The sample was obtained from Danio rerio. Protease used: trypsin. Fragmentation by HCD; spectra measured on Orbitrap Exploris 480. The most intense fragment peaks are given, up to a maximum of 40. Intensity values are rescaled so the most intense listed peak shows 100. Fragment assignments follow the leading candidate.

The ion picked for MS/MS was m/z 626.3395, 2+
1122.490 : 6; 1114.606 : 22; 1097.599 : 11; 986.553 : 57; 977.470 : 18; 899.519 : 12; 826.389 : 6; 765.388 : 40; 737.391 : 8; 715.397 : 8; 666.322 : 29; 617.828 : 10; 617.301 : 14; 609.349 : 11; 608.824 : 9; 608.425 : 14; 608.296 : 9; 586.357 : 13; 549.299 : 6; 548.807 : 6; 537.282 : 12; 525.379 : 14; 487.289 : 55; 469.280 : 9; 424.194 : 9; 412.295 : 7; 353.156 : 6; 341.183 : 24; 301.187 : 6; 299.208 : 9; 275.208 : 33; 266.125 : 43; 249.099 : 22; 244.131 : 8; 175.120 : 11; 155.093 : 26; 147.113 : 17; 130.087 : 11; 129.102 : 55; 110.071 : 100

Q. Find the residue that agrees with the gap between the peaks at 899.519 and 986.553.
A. It works out to 87.034, which fits serine (S) (residue mass 87.032).

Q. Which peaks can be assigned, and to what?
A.
147.113  y1
275.208  y2
487.289  y4
586.357  y5
715.397  y6
899.519  y8
986.553  y9
1114.606  y10
266.125  b2
353.156  b3
424.194  b4
537.282  b5
666.322  b6
765.388  b7
977.470  b9
129.102  y1-H2O
130.087  y1-NH3
469.280  y4-H2O
548.807  y10-H2O(2+)
549.299  y10-NH3(2+)
249.099  b2-NH3
737.391  a7
617.828  prec-NH3(2+)
244.131  int(DK)
341.183  int(PDK)
110.071  imm H

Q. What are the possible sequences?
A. HQSAIEVPDKK
Probability correct: 0.99